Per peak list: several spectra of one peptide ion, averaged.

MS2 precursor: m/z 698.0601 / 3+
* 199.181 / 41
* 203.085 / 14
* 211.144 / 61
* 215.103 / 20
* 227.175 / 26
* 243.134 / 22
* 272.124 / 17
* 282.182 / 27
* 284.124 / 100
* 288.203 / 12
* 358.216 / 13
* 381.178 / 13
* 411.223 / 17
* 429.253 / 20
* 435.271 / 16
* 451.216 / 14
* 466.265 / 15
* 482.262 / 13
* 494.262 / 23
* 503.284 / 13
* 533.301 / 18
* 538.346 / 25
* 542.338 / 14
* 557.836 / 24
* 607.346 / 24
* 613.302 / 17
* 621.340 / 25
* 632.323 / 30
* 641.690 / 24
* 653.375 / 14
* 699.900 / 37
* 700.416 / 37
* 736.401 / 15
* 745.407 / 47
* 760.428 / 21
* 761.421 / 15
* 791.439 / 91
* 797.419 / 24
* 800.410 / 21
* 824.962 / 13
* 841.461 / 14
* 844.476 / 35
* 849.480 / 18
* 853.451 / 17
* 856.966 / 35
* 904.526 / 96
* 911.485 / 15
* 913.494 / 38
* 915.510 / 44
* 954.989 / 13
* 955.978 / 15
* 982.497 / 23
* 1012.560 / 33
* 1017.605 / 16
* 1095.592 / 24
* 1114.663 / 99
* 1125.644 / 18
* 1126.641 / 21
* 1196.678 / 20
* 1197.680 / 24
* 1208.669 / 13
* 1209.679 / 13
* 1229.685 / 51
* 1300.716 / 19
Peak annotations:
288.203,y2
538.346,y4
653.375,y5
800.410,y6
913.494,y7
1012.560,y8
1125.644,y9
1196.678,y10
736.401,y6-CH4SO
1126.641,y9 isotope
1197.680,y10 isotope
ID: AVPIAEAMLAIVLM[+15.9949]DHLLR [strong, 90%]
Molecular formula: C94H162N24O25S2; Share of listed intensity explained: 14%; Backbone bonds with an ion: 8 of 18; Protein: Chorismate synthase (aroC, P12008); Protein positions: 328-346; Stretches of unproven order: A1-L9, H16-L17, L18-R19

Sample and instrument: Species of origin: Escherichia coli. Frag. method: HCD.